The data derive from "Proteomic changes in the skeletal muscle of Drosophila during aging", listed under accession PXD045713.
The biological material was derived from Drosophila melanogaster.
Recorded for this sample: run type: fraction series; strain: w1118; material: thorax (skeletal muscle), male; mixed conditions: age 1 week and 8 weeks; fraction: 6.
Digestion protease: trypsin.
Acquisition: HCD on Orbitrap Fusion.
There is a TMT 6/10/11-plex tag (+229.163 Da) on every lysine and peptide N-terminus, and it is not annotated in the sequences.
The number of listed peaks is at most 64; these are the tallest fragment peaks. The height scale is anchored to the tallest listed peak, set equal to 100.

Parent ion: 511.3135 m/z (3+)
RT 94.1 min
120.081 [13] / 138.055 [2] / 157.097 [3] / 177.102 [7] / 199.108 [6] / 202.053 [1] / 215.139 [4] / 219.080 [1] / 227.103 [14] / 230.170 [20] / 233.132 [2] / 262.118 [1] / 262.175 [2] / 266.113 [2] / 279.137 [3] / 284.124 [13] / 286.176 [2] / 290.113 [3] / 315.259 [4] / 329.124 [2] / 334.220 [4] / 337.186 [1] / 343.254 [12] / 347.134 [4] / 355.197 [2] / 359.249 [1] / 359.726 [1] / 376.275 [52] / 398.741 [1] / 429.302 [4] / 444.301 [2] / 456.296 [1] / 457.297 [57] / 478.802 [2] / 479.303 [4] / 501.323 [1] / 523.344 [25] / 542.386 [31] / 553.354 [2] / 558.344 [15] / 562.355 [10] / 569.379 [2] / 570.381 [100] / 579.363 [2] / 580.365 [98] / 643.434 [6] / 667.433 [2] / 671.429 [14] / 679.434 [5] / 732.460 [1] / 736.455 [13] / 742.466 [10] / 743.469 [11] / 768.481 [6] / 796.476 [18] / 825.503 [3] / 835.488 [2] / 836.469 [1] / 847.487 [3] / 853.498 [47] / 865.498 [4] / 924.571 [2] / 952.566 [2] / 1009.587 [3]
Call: LNLPEGVGFK
Estimated confidence: high, 99%
PTMs: only the fixed ones
Monoisotopic mass: 1530.9176 Da
Cleavages seen: 9 of 9
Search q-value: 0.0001
Organism: Drosophila melanogaster
Order taken from the database: none
What each peak is: immonium F at 120.081, internal GV at 157.097, internal PE-CO at 199.108, internal PE at 227.103, whole tag at 230.170, y2^2+ at 262.175, internal PEG-H2O at 266.113, internal PEG at 284.124, a1 at 315.259, b1 at 343.254, y1-NH3 at 359.249, y1 at 376.275, a2 at 429.302, b2 at 457.297, y2 at 523.344, a3 at 542.386, b3-NH3 at 553.354, y3-H2O at 562.355, b3 at 570.381, y3 at 580.365, b4 at 667.433, y4 at 679.434, y5 at 736.455, a5 at 768.481, b5 at 796.476, a6 at 825.503, b6-H2O at 835.488, b6-NH3 at 836.469, y6-H2O at 847.487, b6 at 853.498, y6 at 865.498, a7 at 924.571, b7 at 952.566, b8 at 1009.587